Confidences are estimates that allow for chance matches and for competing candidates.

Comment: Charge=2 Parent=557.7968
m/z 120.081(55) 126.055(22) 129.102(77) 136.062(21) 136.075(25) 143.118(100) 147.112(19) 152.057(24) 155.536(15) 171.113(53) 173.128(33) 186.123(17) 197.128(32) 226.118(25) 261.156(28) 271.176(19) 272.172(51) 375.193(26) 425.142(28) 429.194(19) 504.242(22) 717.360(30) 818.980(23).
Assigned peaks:
147.11  y1 +K
261.16  y2 +N
375.19  y3 +N
504.24  y4 +E
717.36  y6 +NV
171.11  b2 +GL
129.10  y1-H2O
143.12  a2
Rank 1: GLAGVNVENNK, secure, 99%
Calculated monoisotopic mass: 1113.5778 Da | Bonds covered: 6 of 10 | Specificity: one end was not made by the enzyme | Order taken from the database: G1-L2, A3-V5, N6-V7

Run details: The sample: strain: CEA10; material: resting conidia. Protease for the digest: trypsin. MS used: Q Exactive.